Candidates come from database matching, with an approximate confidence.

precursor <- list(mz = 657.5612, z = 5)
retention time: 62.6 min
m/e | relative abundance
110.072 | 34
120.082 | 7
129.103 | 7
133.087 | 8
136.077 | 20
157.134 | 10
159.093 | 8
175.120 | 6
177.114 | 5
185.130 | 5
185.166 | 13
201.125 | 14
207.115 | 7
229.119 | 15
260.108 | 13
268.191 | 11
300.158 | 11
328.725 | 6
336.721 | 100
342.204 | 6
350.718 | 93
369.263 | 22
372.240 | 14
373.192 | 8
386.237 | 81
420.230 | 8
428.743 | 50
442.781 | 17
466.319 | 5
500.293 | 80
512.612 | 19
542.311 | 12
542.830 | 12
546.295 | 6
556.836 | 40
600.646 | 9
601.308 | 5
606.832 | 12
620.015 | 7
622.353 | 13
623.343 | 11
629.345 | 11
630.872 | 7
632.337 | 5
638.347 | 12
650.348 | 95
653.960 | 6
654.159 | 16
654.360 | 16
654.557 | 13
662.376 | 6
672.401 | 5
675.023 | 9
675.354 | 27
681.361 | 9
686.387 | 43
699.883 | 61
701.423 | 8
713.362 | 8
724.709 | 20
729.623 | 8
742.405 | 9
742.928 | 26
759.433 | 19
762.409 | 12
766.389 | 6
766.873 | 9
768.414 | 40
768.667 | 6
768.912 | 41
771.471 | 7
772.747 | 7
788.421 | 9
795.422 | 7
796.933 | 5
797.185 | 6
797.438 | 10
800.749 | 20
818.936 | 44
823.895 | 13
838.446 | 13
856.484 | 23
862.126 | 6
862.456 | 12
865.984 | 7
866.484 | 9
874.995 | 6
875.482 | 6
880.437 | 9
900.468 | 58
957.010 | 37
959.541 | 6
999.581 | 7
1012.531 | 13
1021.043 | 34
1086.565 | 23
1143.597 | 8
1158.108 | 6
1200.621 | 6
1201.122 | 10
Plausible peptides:
1) VLRPPHALDLMQLYTHVSENLPPYARPR, very high, 99%
Chemical formula: C149H235N43O39S | Precursor error: +7.5 ppm | Matched intensity: 78% | Bond coverage: 21 of 27 | Protein: Long-chain fatty acid transport protein 3 (SLC27A3, Q5K4L6) | Taxon: Homo sapiens | Neutral mass: 3282.770 Da
Annotation: 175.120 (y1), 662.376 (y5), 759.433 (y6), 856.484 (y7), 428.743 (y7 2+), 542.311 (y9 2+), 606.832 (y10 2+), 650.348 (y11 2+), 699.883 (y12 2+), 768.414 (y13 2+), 512.612 (y13 3+), 818.936 (y14 2+), 546.295 (y14 3+), 900.468 (y15 2+), 600.646 (y15 3+), 957.010 (y16 2+), 638.347 (y16 3+), 1021.043 (y17 2+), 1086.565 (y18 2+), 724.709 (y18 3+), 762.409 (y19 3+), 1200.621 (y20 2+), 800.749 (y20 3+), 838.446 (y21 3+), 862.126 (y22 3+), 369.263 (b3), 466.319 (b4), 350.718 (b6 2+), 771.471 (b7), 386.237 (b7 2+), 442.781 (b8 2+), 999.581 (b9), 500.293 (b9 2+), 556.836 (b10 2+), 622.353 (b11 2+), 686.387 (b12 2+), 742.928 (b13 2+), 874.995 (b15 2+), 629.345 (b16 3+), 1158.108 (b20 2+), 742.405 (y6-NH3), 420.230 (y7-NH3 2+), 1012.531 (y17-NH3 2+), 342.204 (b6-NH3 2+), 865.984 (b15-H2O 2+), 185.166 (a2), 653.960 (parent-H2O 5+), 654.159 (parent-NH3 5+), 157.134 (int. AL-CO), 185.130 (int. AL), 201.125 (int. LD-CO), 229.119 (int. LD), 260.108 (int. MQ), 300.158 (int. ALD), 373.192 (int. LMQ), 110.072 (Imm-H), 136.077 (Imm-Y), 654.360 (parent-NH3 5+ isotope), 654.557 (parent-NH3 5+ 2nd isotope), 768.912 (y13 2+ isotope), 862.456 (y22 3+ isotope), 866.484 (b15-H2O 2+ isotope), 1201.122 (y20 2+ isotope)

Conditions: The origin of the sample is Homo sapiens. Fragmentation = HCD.